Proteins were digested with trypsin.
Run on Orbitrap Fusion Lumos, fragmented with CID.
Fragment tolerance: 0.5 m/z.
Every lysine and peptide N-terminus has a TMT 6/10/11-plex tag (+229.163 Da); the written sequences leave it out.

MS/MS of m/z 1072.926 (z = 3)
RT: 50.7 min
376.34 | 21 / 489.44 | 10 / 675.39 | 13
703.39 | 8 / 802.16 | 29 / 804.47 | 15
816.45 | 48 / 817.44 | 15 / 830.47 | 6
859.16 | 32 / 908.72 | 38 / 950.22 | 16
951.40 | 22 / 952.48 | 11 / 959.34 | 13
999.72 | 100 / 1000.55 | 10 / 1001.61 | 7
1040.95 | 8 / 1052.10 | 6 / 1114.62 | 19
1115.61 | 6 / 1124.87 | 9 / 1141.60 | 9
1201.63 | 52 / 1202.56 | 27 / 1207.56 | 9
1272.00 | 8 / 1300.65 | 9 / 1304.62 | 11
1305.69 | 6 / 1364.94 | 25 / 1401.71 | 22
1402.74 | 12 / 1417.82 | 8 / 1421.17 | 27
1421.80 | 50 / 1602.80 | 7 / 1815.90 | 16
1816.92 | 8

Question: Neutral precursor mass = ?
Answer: M = (m/z − 1.00728) × 3 = 3215.756 Da.

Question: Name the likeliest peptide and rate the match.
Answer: NIM[Oxidation]VIPDLYLNAGGVTVSYFEWLK (firm)

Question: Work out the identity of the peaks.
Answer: b17-H2O^2 = 999.72, y7 = 1201.63, b5 = 816.45, b15^2 = 908.72, b14^2 = 859.16, b12^2 = 802.16, y7 13C = 1202.56, b23^2 = 1421.17, b22^2 = 1364.94, y5 = 951.40, y9 = 1401.71, y1 = 376.34, y6 = 1114.62, b16-H2O^2 = 950.22, b15 = 1815.90, y4 = 804.47, b5 13C = 817.44, b16^2 = 959.34, y3 = 675.39, y9 13C = 1402.74, b9 = 1304.62, y5 13C = 952.48, y2 = 489.44, b20^2 = 1207.56, y8 = 1300.65, b8 = 1141.60, b15 13C = 1816.92, b4 = 703.39, b21^2 = 1272.00, b10 = 1417.82, b12 = 1602.80, y6 13C = 1115.61, b18^2 = 1052.10, b9 13C = 1305.69, b13^2 = 830.47

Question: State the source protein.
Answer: Glutamate dehydrogenase 1, mitochondrial (GLUD1, P00367), residues 421 to 444.